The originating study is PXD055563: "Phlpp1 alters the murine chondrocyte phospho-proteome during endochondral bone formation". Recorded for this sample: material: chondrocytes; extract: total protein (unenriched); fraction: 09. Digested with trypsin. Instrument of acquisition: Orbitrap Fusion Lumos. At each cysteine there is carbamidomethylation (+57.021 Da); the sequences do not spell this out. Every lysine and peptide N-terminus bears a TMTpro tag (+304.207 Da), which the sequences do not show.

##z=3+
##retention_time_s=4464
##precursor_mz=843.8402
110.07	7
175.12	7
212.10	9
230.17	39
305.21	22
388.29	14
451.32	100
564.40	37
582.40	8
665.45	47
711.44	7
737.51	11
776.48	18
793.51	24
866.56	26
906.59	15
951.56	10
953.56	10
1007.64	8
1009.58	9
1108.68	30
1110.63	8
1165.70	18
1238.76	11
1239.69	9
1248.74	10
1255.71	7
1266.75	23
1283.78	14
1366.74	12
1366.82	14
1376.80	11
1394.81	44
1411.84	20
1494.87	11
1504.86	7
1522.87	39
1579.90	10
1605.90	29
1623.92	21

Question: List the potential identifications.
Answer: KELEGTQQTLQTIK, 99%

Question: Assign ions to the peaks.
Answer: 305.21 = cleaved tag | 451.32 = y_1 | 564.40 = y_2 | 665.45 = y_3 | 737.51 = b_1 | 776.48 = y_4-NH3 | 793.51 = y_4 | 866.56 = b_2 | 906.59 = y_5 | 1007.64 = y_6 | 1108.68 = b_4 | 1165.70 = b_5 | 1238.76 = a_6 | 1248.74 = b_6-H2O | 1266.75 = b_6 | 1366.82 = a_7 | 1376.80 = b_7-H2O | 1394.81 = b_7 | 1494.87 = a_8 | 1504.86 = b_8-H2O | 1522.87 = b_8 | 1605.90 = b_9-H2O | 1623.92 = b_9

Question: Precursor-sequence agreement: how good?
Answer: Calculation gives m/z 843.8405, hence an error of -0.3 ppm.

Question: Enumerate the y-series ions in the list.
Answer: y1, y2, y3, y4, y5 and y6.

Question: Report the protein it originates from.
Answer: Golgin subfamily A member 3 (Golga3, P55937), residues 1312 to 1325.

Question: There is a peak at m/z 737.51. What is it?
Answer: The peak at m/z 737.51 is b_1: the first residue (K), charge 1+.